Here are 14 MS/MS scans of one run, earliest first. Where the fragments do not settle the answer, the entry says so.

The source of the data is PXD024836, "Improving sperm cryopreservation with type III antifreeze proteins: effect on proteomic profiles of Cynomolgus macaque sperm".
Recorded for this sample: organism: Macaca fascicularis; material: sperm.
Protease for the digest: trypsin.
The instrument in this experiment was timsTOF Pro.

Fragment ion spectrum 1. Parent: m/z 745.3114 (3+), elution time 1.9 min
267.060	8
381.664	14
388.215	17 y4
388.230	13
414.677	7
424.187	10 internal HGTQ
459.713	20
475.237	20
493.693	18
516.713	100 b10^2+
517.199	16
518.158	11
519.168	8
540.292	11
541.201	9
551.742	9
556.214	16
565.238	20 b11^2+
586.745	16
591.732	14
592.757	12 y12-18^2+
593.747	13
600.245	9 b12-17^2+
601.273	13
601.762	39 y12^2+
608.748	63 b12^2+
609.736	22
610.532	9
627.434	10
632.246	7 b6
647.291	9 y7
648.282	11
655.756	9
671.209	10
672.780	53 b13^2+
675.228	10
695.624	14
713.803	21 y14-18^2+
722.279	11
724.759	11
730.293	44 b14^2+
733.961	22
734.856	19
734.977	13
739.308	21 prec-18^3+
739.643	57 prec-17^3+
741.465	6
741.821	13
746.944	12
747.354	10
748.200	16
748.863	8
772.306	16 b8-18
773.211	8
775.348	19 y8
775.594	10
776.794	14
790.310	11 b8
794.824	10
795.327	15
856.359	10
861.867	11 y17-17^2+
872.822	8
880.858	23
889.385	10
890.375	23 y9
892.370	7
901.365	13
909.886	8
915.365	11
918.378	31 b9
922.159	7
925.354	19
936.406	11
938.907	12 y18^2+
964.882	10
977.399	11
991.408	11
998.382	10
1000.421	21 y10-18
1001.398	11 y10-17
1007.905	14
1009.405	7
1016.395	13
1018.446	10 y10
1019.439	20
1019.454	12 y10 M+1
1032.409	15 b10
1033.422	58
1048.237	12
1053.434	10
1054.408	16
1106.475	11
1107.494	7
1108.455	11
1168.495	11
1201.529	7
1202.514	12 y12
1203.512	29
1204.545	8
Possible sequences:
1. GGQDHHGTQNPSQDQGN(deam)SPSGK (probable, 95%)
Mods: deamidation on N17; Calculated mass: 2232.9380 Da; Precursor mass error: -11.5 ppm; Measured neutral mass: 2232.912 Da

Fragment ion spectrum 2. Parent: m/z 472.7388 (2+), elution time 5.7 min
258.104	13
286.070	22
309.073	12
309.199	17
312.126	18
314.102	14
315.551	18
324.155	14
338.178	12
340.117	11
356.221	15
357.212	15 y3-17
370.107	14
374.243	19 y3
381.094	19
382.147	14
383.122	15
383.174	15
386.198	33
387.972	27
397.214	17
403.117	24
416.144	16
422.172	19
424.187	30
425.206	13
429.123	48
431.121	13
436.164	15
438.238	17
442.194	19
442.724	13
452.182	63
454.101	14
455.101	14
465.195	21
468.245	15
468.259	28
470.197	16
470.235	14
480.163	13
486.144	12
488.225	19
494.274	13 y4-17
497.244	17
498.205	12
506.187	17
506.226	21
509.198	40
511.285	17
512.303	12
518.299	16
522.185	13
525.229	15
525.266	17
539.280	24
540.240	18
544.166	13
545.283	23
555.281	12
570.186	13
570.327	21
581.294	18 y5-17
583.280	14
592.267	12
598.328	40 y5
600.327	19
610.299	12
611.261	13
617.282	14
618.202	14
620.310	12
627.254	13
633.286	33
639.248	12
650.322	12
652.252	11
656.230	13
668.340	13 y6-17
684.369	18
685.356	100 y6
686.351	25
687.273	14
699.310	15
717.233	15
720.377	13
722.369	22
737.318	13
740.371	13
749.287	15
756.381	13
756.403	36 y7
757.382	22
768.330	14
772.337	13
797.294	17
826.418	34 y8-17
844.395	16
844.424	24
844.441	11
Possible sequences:
1. TSASSHLNK (probable, 95%)
Mods: none; Calculated mass: 943.4723 Da; Precursor mass error: -9.8 ppm; Measured neutral mass: 943.463 Da

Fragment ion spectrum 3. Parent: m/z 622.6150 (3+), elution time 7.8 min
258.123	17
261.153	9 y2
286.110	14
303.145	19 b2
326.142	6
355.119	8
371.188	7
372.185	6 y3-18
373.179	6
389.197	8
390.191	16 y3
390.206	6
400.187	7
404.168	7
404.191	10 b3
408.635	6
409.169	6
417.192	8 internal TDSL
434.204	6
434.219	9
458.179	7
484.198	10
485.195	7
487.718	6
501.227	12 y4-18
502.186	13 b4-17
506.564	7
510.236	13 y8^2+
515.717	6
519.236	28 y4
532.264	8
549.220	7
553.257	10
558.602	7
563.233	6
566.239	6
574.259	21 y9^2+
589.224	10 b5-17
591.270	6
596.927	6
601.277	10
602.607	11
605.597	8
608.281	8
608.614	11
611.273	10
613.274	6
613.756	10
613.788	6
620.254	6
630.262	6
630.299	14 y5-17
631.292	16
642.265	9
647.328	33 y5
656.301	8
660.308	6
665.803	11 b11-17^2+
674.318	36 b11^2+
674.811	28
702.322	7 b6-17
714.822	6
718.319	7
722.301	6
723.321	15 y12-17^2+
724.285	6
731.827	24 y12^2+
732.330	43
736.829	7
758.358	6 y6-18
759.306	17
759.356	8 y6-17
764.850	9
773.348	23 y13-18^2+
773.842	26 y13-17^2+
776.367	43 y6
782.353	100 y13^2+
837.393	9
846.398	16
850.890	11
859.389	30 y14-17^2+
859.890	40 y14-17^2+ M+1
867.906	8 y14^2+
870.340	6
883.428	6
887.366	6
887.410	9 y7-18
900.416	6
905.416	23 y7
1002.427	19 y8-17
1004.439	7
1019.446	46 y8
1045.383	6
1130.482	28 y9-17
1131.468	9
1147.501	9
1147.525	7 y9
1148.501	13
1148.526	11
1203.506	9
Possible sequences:
1. MK(carb)TDSLQNEEKEENK (probable, 85%)
Mods: carbamylation on K2; Calculated mass: 1864.8473 Da; Precursor mass error: -12.9 ppm; Measured neutral mass: 1864.823 Da

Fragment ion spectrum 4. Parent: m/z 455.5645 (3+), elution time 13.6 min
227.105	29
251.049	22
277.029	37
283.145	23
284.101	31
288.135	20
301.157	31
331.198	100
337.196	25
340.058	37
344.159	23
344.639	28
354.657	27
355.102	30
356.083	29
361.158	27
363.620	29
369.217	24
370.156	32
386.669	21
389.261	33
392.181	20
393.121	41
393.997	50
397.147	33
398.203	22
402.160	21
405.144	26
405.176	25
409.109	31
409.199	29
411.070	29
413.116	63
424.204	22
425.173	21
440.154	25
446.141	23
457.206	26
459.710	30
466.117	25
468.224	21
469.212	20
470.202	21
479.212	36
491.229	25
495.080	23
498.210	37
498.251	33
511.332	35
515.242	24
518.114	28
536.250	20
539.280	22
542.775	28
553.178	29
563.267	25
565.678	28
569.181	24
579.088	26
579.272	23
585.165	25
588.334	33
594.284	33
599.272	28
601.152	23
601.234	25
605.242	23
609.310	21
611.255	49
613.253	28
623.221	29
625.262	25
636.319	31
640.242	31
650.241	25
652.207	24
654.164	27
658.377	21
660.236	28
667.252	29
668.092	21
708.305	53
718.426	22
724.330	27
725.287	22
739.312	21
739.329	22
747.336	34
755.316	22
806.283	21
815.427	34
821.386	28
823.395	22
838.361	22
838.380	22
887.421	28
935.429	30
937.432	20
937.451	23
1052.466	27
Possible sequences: not identified
Measured neutral mass: 1363.672 Da

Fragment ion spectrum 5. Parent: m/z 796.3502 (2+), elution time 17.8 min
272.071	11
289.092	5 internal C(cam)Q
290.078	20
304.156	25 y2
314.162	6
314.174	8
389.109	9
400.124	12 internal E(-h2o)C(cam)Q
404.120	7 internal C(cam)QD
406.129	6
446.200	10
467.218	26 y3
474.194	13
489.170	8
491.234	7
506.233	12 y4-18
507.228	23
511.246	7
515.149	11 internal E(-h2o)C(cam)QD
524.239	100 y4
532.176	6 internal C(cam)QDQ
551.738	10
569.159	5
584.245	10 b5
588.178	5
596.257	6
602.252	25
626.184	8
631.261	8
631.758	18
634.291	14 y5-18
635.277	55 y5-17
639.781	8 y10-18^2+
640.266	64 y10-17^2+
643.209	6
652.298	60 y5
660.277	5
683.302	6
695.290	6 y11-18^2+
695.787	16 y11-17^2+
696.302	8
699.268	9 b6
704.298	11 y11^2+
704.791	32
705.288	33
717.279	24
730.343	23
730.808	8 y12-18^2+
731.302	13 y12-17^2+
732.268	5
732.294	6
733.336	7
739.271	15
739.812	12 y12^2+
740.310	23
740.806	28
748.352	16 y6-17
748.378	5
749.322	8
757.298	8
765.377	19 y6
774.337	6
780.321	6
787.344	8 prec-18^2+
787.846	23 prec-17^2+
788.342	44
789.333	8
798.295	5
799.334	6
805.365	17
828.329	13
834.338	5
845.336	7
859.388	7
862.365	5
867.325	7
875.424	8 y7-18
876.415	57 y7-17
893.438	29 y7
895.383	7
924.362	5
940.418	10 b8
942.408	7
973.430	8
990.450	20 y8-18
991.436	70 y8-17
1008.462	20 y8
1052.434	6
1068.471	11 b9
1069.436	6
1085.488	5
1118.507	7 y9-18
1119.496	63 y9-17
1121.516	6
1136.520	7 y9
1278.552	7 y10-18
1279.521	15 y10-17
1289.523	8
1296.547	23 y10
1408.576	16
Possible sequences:
1. LAE(-h2o)C(cam)QDQLQGYER (probable, 85%)
Mods: dehydration on E3 and carbamidomethylation on C4; Calculated mass: 1590.7097 Da; Precursor mass error: -14.9 ppm; Measured neutral mass: 1590.686 Da

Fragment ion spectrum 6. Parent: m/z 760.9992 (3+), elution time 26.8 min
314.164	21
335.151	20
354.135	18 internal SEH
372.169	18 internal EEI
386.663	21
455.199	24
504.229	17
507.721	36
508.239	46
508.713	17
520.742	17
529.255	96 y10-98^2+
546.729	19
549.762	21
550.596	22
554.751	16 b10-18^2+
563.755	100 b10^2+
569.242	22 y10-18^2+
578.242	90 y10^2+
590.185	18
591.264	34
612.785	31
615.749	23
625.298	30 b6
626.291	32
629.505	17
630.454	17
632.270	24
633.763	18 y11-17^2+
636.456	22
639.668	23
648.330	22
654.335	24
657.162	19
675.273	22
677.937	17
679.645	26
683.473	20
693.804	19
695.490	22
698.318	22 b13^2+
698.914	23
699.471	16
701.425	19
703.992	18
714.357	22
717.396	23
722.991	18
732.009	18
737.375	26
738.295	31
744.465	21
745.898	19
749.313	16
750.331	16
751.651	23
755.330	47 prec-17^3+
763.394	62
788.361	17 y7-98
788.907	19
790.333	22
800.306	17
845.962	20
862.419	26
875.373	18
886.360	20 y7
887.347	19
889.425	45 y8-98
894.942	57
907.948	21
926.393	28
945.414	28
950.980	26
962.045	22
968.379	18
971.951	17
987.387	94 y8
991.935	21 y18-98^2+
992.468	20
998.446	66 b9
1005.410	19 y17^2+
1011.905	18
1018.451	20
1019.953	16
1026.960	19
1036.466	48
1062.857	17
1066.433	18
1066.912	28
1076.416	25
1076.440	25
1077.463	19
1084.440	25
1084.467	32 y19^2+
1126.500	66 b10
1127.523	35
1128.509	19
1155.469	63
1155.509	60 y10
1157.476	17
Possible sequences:
1. ISASEHPEFQPATSS(ph)NEEIK (possible, 50%)
2. ISASEHPEFQPATS(ph)SNEEIK (unlikely, 20%)
Positional isomers that this scan does not fully resolve.
Measured neutral mass: 2279.976 Da

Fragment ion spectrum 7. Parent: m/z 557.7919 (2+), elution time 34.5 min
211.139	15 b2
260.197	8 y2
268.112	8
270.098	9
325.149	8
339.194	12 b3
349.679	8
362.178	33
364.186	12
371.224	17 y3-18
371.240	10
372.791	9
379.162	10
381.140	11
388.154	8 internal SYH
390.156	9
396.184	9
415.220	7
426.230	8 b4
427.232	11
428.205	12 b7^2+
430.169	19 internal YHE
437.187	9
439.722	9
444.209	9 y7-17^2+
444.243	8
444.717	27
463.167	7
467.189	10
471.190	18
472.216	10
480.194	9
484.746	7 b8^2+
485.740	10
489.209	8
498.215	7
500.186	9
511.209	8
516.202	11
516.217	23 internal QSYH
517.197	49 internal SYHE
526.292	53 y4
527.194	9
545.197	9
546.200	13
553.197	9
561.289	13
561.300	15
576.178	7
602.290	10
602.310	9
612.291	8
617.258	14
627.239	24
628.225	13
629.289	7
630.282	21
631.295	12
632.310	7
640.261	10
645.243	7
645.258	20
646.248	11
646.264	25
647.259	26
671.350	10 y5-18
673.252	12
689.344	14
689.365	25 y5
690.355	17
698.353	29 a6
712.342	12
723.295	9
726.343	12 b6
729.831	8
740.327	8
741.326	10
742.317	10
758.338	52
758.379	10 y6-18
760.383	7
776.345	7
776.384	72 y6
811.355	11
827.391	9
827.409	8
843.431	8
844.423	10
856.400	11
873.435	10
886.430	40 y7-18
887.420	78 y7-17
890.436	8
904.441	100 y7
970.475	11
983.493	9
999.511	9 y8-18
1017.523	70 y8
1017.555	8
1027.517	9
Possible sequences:
1. PLQSYHELK (confident, 99%)
Mods: none; Calculated mass: 1113.5819 Da; Precursor mass error: -11.3 ppm; Measured neutral mass: 1113.569 Da

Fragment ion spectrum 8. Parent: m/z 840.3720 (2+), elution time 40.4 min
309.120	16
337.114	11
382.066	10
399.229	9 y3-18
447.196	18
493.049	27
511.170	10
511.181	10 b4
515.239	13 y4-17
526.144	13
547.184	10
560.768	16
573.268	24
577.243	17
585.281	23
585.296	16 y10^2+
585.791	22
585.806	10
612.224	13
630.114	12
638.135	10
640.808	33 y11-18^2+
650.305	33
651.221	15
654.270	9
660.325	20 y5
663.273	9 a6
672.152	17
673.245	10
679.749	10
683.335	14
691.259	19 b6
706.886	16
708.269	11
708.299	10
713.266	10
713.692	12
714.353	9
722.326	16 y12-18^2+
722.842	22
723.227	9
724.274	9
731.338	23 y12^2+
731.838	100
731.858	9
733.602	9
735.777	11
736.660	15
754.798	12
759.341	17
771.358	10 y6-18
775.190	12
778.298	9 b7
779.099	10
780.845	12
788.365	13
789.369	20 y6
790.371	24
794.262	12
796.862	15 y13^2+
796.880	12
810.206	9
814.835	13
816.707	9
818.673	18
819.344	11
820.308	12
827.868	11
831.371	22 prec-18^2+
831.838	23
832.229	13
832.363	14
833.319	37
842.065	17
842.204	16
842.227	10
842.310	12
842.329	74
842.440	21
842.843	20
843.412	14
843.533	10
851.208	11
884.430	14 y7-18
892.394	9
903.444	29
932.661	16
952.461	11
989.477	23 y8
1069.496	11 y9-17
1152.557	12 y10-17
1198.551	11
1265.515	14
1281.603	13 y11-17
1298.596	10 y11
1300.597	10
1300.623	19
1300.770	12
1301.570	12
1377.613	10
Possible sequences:
1. SMYET(-h2o)PSLEQDLER (likely, 70%)
2. SMYETPS(-h2o)LEQDLER (unlikely, 5%)
Positional isomers that this scan does not fully resolve.
Measured neutral mass: 1678.729 Da

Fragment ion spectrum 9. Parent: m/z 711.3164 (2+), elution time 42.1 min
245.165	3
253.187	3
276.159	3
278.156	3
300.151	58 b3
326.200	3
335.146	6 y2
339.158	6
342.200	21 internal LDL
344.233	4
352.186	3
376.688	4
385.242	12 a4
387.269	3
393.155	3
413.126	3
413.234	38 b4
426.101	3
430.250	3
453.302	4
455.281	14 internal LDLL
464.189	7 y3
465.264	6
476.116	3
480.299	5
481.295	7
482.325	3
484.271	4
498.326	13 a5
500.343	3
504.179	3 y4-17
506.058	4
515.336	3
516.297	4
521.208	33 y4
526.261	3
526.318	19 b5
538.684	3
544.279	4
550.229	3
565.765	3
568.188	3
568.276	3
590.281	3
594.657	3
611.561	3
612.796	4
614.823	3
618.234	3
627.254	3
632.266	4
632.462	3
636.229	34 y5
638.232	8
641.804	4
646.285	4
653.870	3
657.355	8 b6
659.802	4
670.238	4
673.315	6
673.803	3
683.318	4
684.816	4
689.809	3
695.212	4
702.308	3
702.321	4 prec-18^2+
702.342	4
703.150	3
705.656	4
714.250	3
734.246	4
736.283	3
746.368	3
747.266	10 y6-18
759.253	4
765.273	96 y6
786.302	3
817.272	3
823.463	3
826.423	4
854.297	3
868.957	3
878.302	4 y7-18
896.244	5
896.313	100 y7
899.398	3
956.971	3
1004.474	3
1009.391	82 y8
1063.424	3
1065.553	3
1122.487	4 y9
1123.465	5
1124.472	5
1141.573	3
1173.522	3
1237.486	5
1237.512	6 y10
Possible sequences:
1. ALDLLMEDGEC(cam)R (confident, 99%)
Mods: carbamidomethylation on C11; Calculated mass: 1420.6327 Da; Precursor mass error: -10.1 ppm; Measured neutral mass: 1420.618 Da

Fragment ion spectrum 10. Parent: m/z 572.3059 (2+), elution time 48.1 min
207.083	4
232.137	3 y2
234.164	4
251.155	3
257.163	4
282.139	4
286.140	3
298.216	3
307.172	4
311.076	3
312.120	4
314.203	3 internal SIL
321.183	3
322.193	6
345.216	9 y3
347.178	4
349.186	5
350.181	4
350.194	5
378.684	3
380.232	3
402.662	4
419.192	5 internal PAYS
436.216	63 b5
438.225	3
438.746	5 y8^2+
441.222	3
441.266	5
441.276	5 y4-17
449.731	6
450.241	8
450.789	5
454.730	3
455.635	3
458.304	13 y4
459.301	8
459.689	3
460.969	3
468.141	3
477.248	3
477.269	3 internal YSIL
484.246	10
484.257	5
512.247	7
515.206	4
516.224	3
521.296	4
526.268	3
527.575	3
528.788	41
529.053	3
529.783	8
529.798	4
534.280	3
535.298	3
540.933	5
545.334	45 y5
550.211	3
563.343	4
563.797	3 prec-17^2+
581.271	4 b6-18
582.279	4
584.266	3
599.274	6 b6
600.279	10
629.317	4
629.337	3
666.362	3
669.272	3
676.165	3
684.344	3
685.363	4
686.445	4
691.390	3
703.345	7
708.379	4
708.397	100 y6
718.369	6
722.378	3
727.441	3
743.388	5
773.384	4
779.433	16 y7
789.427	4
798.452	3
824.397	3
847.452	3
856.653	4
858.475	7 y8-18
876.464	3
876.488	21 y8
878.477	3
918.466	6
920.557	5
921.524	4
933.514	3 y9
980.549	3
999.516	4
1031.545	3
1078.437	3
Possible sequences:
1. D(-h2o)LGPAYSILGR (probable, 85%)
Mods: dehydration on D1; Calculated mass: 1142.6084 Da; Precursor mass error: -9.8 ppm; Measured neutral mass: 1142.597 Da

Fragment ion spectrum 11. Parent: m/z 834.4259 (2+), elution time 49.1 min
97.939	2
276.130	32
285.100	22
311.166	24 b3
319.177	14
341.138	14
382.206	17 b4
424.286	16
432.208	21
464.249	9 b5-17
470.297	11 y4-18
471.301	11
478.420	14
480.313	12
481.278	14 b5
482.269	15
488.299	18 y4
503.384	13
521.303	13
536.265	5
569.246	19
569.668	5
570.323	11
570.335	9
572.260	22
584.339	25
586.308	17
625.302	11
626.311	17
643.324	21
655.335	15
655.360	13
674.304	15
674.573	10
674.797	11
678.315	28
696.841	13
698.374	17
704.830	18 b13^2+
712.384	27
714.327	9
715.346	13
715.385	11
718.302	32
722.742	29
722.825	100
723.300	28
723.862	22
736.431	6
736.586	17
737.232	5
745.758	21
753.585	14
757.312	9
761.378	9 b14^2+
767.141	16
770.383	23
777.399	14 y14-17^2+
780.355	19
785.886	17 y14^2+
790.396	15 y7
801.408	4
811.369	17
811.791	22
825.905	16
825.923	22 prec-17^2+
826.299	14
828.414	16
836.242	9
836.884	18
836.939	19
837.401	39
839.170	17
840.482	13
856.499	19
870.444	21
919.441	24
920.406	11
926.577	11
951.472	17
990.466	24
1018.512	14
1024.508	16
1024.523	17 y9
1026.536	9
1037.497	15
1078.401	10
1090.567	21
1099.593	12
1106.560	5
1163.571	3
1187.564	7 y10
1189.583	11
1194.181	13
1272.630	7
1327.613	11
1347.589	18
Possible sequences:
1. PNVAVYPHNGMIDLK (possible, 60%)
Measured neutral mass: 1666.837 Da

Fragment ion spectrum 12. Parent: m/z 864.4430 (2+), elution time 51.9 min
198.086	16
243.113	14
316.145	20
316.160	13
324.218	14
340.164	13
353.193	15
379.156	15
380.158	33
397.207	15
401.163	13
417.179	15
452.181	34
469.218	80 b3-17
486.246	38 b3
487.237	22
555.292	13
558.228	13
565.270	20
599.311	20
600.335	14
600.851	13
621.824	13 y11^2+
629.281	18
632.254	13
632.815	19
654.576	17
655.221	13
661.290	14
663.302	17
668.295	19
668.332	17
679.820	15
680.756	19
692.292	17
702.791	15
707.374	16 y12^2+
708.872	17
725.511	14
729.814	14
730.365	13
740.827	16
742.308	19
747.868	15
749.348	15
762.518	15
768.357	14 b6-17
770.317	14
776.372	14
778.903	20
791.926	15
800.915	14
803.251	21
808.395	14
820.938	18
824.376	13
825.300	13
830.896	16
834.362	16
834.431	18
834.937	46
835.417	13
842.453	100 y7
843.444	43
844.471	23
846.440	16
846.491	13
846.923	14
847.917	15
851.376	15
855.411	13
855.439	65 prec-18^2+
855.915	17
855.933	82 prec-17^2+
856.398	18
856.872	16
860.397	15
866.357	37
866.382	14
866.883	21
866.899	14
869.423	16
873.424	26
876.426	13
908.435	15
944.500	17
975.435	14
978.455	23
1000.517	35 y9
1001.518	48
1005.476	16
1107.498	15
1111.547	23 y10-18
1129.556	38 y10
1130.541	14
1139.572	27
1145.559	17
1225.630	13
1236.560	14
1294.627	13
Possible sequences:
1. QWK(carb)IEGTPLEDIQK (possible, 40%)
Measured neutral mass: 1726.871 Da

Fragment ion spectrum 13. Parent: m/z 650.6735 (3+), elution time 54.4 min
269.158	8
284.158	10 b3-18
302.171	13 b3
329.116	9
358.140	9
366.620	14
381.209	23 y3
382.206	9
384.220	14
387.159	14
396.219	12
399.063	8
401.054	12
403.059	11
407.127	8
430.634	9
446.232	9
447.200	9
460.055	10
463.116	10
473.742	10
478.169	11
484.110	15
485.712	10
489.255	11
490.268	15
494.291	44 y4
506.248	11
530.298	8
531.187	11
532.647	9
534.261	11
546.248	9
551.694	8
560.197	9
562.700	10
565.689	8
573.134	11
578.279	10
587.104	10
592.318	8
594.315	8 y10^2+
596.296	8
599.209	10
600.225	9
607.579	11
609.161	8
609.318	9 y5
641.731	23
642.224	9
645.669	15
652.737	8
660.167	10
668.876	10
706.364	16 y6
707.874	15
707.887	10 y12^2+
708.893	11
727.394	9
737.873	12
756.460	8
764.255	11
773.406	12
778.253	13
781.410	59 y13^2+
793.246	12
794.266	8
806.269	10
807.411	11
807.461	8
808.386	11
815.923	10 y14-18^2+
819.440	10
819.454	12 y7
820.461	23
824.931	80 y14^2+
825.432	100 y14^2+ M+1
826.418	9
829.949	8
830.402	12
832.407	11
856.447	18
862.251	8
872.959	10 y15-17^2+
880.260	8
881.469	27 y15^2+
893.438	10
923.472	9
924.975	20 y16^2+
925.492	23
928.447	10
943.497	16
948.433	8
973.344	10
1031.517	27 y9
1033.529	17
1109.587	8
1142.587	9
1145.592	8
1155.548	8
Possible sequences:
1. TSLSFLNRPDLPN(deam)LAYK (confident, 99%)
Mods: deamidation on N13; Calculated mass: 1949.0258 Da; Precursor mass error: -13.9 ppm; Measured neutral mass: 1948.999 Da

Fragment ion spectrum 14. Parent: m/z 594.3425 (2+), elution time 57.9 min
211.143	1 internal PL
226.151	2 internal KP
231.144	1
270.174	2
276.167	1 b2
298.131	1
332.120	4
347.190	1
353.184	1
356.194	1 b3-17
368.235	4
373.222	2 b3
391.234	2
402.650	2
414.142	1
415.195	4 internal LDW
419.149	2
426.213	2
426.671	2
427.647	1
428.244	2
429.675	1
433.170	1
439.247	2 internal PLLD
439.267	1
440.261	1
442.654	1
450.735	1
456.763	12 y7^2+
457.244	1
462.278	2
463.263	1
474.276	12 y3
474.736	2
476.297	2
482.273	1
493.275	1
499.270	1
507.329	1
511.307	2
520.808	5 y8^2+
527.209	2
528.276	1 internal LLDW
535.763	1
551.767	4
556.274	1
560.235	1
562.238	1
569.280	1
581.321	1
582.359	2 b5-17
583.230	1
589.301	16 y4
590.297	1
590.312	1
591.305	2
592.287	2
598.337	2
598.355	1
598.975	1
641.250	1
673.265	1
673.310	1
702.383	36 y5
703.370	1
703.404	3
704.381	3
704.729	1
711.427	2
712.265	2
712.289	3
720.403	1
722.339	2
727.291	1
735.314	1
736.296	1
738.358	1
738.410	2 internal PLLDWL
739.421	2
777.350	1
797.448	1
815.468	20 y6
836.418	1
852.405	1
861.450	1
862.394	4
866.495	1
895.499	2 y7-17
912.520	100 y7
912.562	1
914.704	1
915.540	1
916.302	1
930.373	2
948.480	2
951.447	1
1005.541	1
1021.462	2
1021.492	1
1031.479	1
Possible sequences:
1. FKPLLDWLR (confident, 99%)
Mods: none; Calculated mass: 1186.6863 Da; Precursor mass error: -13.3 ppm; Measured neutral mass: 1186.670 Da